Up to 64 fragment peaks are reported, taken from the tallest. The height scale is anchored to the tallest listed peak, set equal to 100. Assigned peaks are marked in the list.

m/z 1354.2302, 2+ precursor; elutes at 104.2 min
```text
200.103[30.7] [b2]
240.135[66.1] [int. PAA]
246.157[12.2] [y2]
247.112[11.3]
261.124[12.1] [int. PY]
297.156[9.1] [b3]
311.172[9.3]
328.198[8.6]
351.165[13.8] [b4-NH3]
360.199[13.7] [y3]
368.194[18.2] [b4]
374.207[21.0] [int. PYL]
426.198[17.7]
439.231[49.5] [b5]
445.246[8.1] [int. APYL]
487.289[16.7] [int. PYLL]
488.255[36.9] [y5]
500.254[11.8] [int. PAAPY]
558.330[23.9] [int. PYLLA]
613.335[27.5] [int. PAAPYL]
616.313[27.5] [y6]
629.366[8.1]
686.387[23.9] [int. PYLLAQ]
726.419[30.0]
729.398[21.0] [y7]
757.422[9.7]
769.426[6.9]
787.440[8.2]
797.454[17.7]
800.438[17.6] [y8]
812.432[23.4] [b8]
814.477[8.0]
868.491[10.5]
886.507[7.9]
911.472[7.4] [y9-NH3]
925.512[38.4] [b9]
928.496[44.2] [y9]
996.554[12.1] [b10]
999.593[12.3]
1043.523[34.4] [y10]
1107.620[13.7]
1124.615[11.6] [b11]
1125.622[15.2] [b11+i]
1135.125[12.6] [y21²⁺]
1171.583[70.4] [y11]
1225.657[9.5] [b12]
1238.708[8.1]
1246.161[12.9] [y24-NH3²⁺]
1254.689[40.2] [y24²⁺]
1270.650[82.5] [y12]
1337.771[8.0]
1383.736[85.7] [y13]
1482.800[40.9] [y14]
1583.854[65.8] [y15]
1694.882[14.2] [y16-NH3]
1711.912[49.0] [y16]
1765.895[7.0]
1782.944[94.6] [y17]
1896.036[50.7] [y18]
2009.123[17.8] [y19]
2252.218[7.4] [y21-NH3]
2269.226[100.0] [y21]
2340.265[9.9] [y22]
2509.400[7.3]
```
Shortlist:
* AQPAAPYLLAQTVIVQDQALQGANAR | 0.99
Elemental formula: C119H195N35O37
Precursor error: +0.2 ppm
Share of listed intensity explained: 87%
Bond coverage: 21 of 25
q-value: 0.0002
Residues whose order the peaks leave open: A1-Q2, P6-Y7, G22-A23, A25-R26

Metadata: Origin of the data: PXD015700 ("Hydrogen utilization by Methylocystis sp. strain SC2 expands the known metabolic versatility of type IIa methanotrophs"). Organism: Methylocystis hydrogenophila. Sample conditions: strain: SC2; material: cells. Digested with trypsin. The instrument in this experiment was Q Exactive.